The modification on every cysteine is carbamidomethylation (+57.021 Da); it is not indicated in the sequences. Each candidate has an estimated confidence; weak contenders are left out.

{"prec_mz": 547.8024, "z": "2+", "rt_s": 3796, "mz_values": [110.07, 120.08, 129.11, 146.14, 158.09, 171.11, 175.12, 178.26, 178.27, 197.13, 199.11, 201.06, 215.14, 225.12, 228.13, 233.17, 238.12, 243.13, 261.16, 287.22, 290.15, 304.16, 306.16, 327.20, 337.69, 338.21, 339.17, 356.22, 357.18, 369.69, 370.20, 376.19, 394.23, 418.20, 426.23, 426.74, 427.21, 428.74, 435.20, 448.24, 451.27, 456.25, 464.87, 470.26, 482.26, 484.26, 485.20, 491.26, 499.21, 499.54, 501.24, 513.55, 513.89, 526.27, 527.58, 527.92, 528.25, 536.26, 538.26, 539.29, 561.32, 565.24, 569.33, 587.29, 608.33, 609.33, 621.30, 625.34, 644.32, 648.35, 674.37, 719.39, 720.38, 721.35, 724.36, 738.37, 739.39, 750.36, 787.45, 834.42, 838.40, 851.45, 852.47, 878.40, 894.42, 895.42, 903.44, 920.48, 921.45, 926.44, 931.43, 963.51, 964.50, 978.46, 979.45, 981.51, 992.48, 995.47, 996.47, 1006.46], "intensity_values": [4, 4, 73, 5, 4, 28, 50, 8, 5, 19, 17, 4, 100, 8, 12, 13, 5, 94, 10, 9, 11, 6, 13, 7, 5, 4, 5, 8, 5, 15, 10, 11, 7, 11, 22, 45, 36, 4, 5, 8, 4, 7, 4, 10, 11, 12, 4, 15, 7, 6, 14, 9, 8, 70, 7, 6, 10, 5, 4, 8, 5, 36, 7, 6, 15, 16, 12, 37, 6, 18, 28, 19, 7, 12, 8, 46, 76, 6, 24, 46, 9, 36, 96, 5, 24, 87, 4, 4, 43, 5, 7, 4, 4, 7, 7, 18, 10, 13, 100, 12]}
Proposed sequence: LELNVVHDR 99%
Modifications: none | Monoisotopic mass: 1093.5880 Da | Precursor mass error: +2.0 ppm | Bonds covered: 8 of 8 | Protein match: Ferrodoxin oxidase protein (fixGf, Q2JYE4) | Organism: Rhizobium etli | Residues whose order the peaks leave open: none
Ions assigned: 215.14 is a2, 852.47 is y7, 243.13 is b2, 739.39 is y6, 526.27 is y4, 175.12 is y1, 426.74 is y7 2+, 625.34 is y5, 427.21 is y3, 787.45 is b7-H2O, 981.51 is y8, 491.26 is y8 2+, 228.13 is int. LN, 290.15 is y2, 482.26 is y8-H2O 2+, 370.20 is y6 2+, 470.26 is b4, 356.22 is b3, 539.29 is prec-NH3 2+, 225.12 is b2-H2O, 456.25 is int. ELNV, 569.33 is b5, 327.20 is int. LNV, 394.23 is b7-H2O 2+, 357.18 is int. ELN, 339.17 is int. ELN-H2O, 338.21 is b3-H2O, 964.50 is y8-NH3, 963.51 is y8-H2O, 158.09 is y1-NH3, 110.07 is Imm-H, 920.48 is b8

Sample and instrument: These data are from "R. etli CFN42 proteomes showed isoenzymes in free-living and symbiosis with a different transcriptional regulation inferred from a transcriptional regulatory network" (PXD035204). The sample comes from Rhizobium etli CFN 42. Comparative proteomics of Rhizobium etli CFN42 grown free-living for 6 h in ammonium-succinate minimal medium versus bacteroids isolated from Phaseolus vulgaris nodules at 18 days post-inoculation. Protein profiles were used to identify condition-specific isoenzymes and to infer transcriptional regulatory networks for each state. Sample details: strain: CFN42; material: free-living cells; setting: free-living culture; time: 6 h growth; medium: minimal medium with ammonium chloride and succinate. Peptides were produced with trypsin as the protease. How were the spectra acquired? On LTQ, using HCD.